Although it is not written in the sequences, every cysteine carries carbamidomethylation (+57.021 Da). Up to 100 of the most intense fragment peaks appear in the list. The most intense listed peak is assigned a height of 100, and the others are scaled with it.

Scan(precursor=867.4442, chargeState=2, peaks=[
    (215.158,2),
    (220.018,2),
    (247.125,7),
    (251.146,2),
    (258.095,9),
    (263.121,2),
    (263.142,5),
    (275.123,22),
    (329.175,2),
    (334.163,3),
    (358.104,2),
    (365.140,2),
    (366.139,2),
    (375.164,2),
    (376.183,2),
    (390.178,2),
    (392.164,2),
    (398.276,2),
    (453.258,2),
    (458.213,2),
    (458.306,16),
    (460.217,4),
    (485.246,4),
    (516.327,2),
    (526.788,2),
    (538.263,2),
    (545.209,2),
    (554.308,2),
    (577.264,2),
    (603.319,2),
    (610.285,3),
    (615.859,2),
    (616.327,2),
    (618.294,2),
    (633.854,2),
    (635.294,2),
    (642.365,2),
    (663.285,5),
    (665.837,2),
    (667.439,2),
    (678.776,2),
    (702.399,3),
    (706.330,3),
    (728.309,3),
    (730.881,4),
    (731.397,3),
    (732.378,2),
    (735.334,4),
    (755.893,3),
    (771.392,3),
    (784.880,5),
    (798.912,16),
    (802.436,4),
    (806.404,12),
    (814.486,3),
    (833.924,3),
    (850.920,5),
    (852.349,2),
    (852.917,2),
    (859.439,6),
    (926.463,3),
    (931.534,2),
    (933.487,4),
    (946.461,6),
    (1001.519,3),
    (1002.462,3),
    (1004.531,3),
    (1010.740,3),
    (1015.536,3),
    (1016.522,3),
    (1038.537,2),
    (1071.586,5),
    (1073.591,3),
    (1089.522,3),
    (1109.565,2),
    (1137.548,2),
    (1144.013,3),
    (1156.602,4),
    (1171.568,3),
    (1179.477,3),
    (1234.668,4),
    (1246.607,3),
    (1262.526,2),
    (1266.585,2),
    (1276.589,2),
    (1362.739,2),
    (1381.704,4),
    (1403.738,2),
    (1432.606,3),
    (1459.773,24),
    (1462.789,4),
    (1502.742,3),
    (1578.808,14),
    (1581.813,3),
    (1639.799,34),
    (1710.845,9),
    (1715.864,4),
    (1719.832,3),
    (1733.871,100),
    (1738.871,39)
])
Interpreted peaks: 458.306 (y4); 814.486 (y7 +LQD); 1071.586 (y9 +AW); 1234.668 (y10 +Y); 1362.739 (y11 +Q); 1459.773 (y12 +P); 798.912 (y13^2 +H); 275.123 (b2 +HH); 1276.589 (b10); 1578.808 (y13-18); 771.392 (b13-18^2)
Suggested sequence: HHPQYAWLQDLGLR
ID confidence: almost certain, 99%
Chemical formula: C80H116N24O20; Monoisotopic mass: 1732.8798 Da; Mass error: -3.4 ppm; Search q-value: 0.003; Species: Mus musculus

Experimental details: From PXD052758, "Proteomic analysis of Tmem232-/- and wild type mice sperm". Sample from Mus musculus. Sample details: material: sperm from caudal epididymis; time: 8 weeks old; multiplexed genotypes: Tmem232 knockout and wild type. Proteins were proteolysed with trypsin. Instrument: timsTOF Pro. Note that fragments of known charge are reported as if singly charged.